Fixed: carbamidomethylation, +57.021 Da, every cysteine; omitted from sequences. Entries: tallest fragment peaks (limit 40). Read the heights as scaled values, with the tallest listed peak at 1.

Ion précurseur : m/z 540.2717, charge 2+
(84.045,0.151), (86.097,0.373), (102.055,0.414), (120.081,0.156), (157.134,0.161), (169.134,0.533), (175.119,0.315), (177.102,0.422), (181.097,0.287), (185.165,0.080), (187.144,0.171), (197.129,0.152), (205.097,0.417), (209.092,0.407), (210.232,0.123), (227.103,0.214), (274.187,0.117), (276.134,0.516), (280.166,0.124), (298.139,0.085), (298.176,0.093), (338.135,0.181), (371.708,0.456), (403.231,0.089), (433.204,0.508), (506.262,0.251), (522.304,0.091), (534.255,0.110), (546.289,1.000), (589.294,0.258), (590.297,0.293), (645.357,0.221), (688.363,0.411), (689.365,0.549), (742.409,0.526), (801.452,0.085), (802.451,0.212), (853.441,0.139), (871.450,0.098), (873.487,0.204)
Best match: [Gln->pyro-Glu]-QPEPVLEER
Chance of being right: 0.99
Also possible: none found
PTMs: cyclisation to pyroglutamate on the N-terminus | Formula: C47H74N12O17 | Calculated mass: 1078.5295 Da | Matched intensity: 58% | Bond coverage: 6 of 8 | Protein: Slr1220 protein (slr1220, P73463) | Taxon: Synechocystis sp. | Order taken from the database: Q1-P2
Assignments:
m/z 175.119: y1
m/z 433.204: y3
m/z 546.289: y4
m/z 645.357: y5
m/z 742.409: y6
m/z 371.708: y6++
m/z 871.450: y7
m/z 209.092: b2
m/z 338.135: b3
m/z 534.255: b5
m/z 853.441: y7-H2O
m/z 84.045: a1
m/z 181.097: a2
m/z 506.262: a5
m/z 169.134: int(PV-CO)
m/z 197.129: int(PV)
m/z 227.103: int(PE)
m/z 86.097: imm. L/I
m/z 102.055: imm. E
Probable second peptide in the scan: GFAIVADEVR [z=2] - b2 205.097, y2 274.187, b3 276.134, y3 403.231, y5 589.294, y6 688.363, y7 801.452

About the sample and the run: The sample comes from Synechocystis sp. PCC 6803 substr. GT-I. The sample: strain: PCC 6803 substrain GT-I; material: cells; medium: BG-11; setting: turbidostat photobioreactor, artificial day-night light regime, 7% CO2. The digesting enzyme was trypsin. Acquisition: HCD on Q Exactive HF.